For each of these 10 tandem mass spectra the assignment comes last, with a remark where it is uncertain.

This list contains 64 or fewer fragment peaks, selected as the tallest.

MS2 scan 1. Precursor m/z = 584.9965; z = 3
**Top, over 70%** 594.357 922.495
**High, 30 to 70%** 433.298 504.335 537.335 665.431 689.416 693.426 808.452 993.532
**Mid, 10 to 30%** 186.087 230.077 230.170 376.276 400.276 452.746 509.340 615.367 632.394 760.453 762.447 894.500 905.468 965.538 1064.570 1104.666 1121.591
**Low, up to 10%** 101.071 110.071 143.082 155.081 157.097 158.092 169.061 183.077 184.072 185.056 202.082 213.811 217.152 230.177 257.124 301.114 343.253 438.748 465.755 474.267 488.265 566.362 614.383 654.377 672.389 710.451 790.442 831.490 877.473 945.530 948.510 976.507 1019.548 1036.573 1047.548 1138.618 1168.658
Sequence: [+229.1629]-LGHGVN[+0.9840]NAAGQAGK[+229.1629]
Assignment confidence: 0.99
Also possible: none in contention
Modified residues: a TMT 6/10/11-plex tag on the N-terminus, deamidation on N6 and a TMT 6/10/11-plex tag on K14
Mass error: -0.4 ppm
Identified fragments:
b4: 594.357
b7: 922.495
y3: 504.335
y2: 433.298
b8: 993.532
b3: 537.335
y5: 689.416
b6: 808.452
b5: 693.426
a5: 665.431
a3: 509.340
b7-NH3: 905.468
y6: 760.453
whole tag: 230.170
a7: 894.500
y1: 376.276
b2: 400.276
b10: 1121.591
int. NA: 186.087
int. N[+0.9840]N: 230.077
y4: 632.394
a8: 965.538
b7-H2O++: 452.746
y4-NH3: 615.367
b9: 1064.570
b8-H2O++: 488.265
a4: 566.362
b8-NH3: 976.507
int. N[+0.9840]NA: 301.114
y4-H2O: 614.383
y5-NH3: 672.389
imm H: 110.071
y7: 831.490
int. NAA: 257.124
imm Q: 101.071
y8: 945.530
b1: 343.253
b6-H2O: 790.442
b9-NH3: 1047.548
a9: 1036.573
int. N[+0.9840]N-CO: 202.082
int. NA-CO: 158.092
int. GV: 157.097
int. AA: 143.082
y2++: 217.152

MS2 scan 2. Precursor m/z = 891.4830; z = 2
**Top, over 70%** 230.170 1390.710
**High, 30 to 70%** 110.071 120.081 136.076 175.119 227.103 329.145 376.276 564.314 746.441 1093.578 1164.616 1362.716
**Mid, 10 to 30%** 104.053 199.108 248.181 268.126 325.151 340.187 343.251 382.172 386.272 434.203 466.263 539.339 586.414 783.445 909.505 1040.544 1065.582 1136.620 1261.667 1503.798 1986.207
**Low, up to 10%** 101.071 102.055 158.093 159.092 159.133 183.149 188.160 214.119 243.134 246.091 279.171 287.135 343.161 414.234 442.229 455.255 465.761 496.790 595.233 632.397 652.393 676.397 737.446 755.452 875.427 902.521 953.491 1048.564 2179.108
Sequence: [+229.1629]-RHPYFYAPELLF
Assignment confidence: 0.99
Also possible: none in contention
Modified residues: a TMT 6/10/11-plex tag on the N-terminus
Mass error: +0.6 ppm
Cleavage: one end was not made by the enzyme
Identified fragments:
b9: 1390.710
whole tag: 230.170
b6: 1093.578
imm Y: 136.076
b7: 1164.616
a9: 1362.716
imm H: 110.071
imm F: 120.081
a7: 1136.620
a6: 1065.582
int. PEL: 340.187
b8: 1261.667
b4: 783.445
b10: 1503.798
b1: 386.272
a4: 755.452
imm E: 102.055
y2: 279.171

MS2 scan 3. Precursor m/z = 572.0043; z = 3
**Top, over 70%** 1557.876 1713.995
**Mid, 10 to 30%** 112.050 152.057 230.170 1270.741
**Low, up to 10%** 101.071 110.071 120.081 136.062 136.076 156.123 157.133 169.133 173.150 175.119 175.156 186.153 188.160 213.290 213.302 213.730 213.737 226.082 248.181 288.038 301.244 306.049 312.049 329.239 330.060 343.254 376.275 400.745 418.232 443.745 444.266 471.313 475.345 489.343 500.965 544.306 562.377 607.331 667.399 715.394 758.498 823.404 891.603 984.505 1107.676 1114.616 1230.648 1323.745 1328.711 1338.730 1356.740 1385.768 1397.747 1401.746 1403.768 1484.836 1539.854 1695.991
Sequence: [+229.1629]-VDYSESAK[+229.1629]K[+229.1629]
Assignment confidence: 0.70
Also possible: none in contention
Identified fragments:
precursor: 1713.995
whole tag: 230.170
y7: 1270.741
y1: 376.275
b2: 444.266
y8: 1385.768
y4: 891.603
b1: 329.239
a1: 301.244
y6: 1107.676
b8: 1338.730
b5: 823.404
imm Y: 136.076
b3: 607.331

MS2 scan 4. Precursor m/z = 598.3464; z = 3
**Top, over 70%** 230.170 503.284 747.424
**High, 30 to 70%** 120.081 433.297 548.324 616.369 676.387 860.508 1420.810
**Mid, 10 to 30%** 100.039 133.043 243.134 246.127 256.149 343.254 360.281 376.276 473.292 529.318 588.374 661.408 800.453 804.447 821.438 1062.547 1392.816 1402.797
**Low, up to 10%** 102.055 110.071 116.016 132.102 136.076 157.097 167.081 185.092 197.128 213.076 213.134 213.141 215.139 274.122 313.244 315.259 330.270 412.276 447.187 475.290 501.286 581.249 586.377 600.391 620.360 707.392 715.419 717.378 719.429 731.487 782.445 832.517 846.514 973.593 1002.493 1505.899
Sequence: [+229.1629]-LC[+57.0215]LPSFDK[+229.1629]LEL
Assignment confidence: 0.99
Also possible: none in contention
Modified residues: a TMT 6/10/11-plex tag on the N-terminus, carbamidomethylation on C2 and a TMT 6/10/11-plex tag on K8
Mass error: -2.0 ppm
Cleavage: one end was not made by the enzyme
Identified fragments:
whole tag: 230.170
b2: 503.284
b3: 616.369
imm F: 120.081
b1: 343.254
a3: 588.374
y2-H2O: 243.134
imm C(cam): 133.043
int. PSFDK[+229.1629]: 804.447
b7: 1062.547
b5: 800.453
b5-H2O: 782.445
a2: 475.290
y1: 132.102
int. FDK[+229.1629]: 620.360
y4: 731.487
int. SFDK[+229.1629]: 707.392
a1: 315.259
int. PSFD: 447.187
y5: 846.514
imm E: 102.055
int. DK[+229.1629]LE: 715.419
int. DK[+229.1629]L: 586.377
y10-NH3++: 717.378
int. K[+229.1629]LE: 600.391

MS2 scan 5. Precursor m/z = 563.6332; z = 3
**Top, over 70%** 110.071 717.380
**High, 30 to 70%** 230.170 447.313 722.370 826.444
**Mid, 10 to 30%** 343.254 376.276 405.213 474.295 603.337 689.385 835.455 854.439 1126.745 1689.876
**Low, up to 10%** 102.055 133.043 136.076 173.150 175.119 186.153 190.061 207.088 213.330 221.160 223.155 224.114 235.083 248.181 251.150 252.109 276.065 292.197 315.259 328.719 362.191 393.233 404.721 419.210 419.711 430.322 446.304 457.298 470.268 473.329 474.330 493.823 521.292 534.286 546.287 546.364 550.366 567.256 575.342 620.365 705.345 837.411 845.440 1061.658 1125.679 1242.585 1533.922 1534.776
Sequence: [+229.1629]-IMENHIC[+57.0215]DAK[+229.1629]
Assignment confidence: 0.99
Also possible: none in contention
Modified residues: a TMT 6/10/11-plex tag on the N-terminus, carbamidomethylation on C7 and a TMT 6/10/11-plex tag on K10
Mass error: -0.8 ppm
Cleavage: one end was not made by the enzyme
Identified fragments:
imm H: 110.071
b4: 717.380
y4: 722.370
y2: 447.313
whole tag: 230.170
a5: 826.444
b3: 603.337
b5: 854.439
y1: 376.276
b1: 343.254
a4: 689.385
b2: 474.295
y5: 835.455
a1: 315.259
a3: 575.342
b5-NH3: 837.411
int. HI-CO: 223.155
b5-NH3++: 419.210
int. NH: 252.109
int. NH-CO: 224.114
y4-NH3: 705.345
int. C[+57.0215]D: 276.065
imm C(cam): 133.043
int. HI: 251.150
imm E: 102.055
a2: 446.304
b8: 1242.585

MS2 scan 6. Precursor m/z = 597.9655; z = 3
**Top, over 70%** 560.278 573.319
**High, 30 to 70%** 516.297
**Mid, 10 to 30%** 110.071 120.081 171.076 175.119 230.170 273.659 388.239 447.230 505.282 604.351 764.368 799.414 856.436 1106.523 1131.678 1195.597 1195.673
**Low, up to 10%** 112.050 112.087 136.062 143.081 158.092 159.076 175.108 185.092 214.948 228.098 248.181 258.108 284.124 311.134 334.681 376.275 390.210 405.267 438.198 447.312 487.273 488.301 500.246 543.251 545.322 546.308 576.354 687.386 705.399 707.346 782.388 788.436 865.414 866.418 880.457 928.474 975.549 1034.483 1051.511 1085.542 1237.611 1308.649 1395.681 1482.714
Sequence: [+229.1629]-GTQGP[+15.9949]P[+15.9949]GATGFP[+15.9949]GSAGR
Assignment confidence: 0.90
Also possible: none in contention
Modified residues: a TMT 6/10/11-plex tag on the N-terminus, oxidation on P5, oxidation on P6 and oxidation on P12
Mass error: -0.2 ppm
Identified fragments:
y6: 560.278
b4: 573.319
b3: 516.297
imm F: 120.081
whole tag: 230.170
y8: 764.368
y1: 175.119
b6: 799.414
int. GP[+15.9949]: 171.076
y5: 447.230
b2: 388.239
b7: 856.436
y12: 1106.523
int. GP[+15.9949]P[+15.9949]: 284.124
y4: 390.210
y6-NH3: 543.251
y7: 707.346
int. GP[+15.9949]-CO: 143.081
b10: 1085.542
a3: 488.301
y1-NH3: 158.092
int. P[+15.9949]GS: 258.108
int. TG: 159.076
b6-NH3: 782.388
a4: 545.322
y9: 865.414
imm R-NH3: 112.087

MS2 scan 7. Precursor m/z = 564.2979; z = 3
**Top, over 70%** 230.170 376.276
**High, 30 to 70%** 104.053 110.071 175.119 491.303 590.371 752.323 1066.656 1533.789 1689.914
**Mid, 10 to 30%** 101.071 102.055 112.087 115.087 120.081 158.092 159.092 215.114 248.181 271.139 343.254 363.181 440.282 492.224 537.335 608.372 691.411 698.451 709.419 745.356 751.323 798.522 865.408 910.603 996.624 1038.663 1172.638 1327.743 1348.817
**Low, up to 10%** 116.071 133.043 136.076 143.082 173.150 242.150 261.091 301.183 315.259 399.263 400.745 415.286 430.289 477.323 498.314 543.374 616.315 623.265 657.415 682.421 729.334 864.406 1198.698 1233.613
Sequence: AAQLC[+57.0215]GAGMAAVVDK[+229.1629]
Assignment confidence: 0.85
Also possible: none in contention
Modified residues: carbamidomethylation on C5 and a TMT 6/10/11-plex tag on K15
Mass error: -1.6 ppm
Identified fragments:
whole tag: 230.170
y1: 376.276
y2: 491.303
y3: 590.371
imm M: 104.053
a2: 115.087
imm Q: 101.071
b3: 271.139
b8: 729.334
imm C(cam): 133.043
b2: 143.082
int. AAV: 242.150

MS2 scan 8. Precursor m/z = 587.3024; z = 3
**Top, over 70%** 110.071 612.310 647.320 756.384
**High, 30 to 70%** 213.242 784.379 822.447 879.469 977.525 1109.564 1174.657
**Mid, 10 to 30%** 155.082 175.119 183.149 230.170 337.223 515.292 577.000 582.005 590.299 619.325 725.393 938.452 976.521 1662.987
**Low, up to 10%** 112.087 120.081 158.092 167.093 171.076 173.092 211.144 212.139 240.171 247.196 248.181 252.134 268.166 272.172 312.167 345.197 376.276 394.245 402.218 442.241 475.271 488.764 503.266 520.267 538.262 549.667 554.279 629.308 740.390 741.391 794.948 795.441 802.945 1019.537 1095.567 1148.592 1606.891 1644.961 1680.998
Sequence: [+229.1629]-DGTSGHPGPIGP[+15.9949]P[+15.9949]GPR
Assignment confidence: 0.75
Also possible: none in contention
Identified fragments:
imm H: 110.071
b5: 647.320
a6: 756.384
y6: 612.310
b6: 784.379
y9: 879.469
y8: 822.447
whole tag: 230.170
b4: 590.299
int. PI-CO: 183.149
y10: 976.521
int. PG: 155.082
y7: 725.393
y1: 175.119
a5: 619.325
b8: 938.452
b3: 503.266
b1: 345.197
y4: 442.241
y10++: 488.764
int. PI: 211.144
int. PGP: 252.134
y5-NH3: 538.262
imm R-NH3: 112.087
a3: 475.271
y1-NH3: 158.092
int. GPI: 268.166
b2: 402.218
y3-NH3: 312.167
int. GP[+15.9949]: 171.076
y2: 272.172
b10: 1148.592

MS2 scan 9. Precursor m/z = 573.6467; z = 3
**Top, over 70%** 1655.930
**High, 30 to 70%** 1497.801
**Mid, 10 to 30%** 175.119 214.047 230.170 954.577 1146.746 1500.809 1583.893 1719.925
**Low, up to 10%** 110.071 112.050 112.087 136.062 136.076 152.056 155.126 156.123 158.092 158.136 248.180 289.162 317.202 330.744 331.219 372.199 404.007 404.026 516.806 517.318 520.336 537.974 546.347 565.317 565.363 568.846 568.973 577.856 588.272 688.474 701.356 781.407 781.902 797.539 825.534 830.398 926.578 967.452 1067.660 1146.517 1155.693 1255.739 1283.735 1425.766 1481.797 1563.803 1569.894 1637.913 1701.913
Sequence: [+229.1629]-TK[+229.1629]HEISEM[+15.9949]NR
Assignment confidence: 0.90
Also possible: none in contention
Modified residues: a TMT 6/10/11-plex tag on the N-terminus, a TMT 6/10/11-plex tag on K2 and oxidation on M8
Mass error: -0.2 ppm
Cleavage: one end was not made by the enzyme
Identified fragments:
whole tag: 230.170
b4: 954.577
y1: 175.119
b5: 1067.660
a7: 1255.739
a3: 797.539
b3: 825.534
b7: 1283.735
y6-CH4SO: 701.356
a4: 926.578
y7-CH4SO: 830.398
imm H: 110.071
imm R-NH3: 112.087
y5-CH4SO: 588.272
y1-NH3: 158.092
y3-CH4SO: 372.199
y2: 289.162
b2: 688.474
b6-H2O++: 568.846
b1: 331.219

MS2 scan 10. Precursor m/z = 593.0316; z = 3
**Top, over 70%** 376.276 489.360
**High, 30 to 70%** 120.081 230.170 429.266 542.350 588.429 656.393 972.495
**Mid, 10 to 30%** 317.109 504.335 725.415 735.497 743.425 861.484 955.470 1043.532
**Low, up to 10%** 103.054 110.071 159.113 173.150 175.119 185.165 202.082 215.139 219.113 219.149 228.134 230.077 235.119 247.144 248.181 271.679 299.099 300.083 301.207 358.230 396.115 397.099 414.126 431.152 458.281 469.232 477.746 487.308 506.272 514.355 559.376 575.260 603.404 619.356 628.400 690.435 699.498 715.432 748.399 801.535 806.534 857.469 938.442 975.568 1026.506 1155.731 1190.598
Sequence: IEPHTGLLLLSVQK[+229.1629]
Assignment confidence: 0.80
Also possible: none in contention
Identified fragments:
y1: 376.276
whole tag: 230.170
y2: 504.335
b8: 861.484
y4: 690.435
b7: 748.399
imm H: 110.071
y2-NH3: 487.308
y3: 603.404
a2: 215.139

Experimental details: The analysed material came from Homo sapiens. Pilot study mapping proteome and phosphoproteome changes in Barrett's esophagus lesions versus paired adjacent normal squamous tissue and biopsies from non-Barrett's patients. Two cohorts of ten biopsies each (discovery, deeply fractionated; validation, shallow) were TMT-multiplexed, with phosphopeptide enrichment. Peptides were produced with trypsin as the protease. Run on Q Exactive HF-X. Charge deconvolution was applied to those fragments whose charge was readable.